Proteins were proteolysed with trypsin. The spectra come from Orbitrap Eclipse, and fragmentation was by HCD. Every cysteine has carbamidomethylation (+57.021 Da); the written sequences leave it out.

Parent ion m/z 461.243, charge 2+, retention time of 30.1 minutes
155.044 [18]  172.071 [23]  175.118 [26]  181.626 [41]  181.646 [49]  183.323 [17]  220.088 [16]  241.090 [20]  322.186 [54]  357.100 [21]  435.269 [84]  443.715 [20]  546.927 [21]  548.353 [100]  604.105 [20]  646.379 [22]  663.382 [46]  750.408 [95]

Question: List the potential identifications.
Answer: {"GNSDLLFR": "99%"}

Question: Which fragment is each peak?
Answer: 175.118 (y1) | 322.186 (y2) | 435.269 (y3) | 548.353 (y4) | 663.382 (y5) | 750.408 (y6) | 172.071 (b2) | 155.044 (b2-NH3) | 241.090 (b3-H2O) | 357.100 (b4-NH3)

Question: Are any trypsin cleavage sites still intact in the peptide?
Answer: Zero.

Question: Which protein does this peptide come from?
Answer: Nuclear protein STH1/NPS1 (STH1, P32597), residues 781 to 788.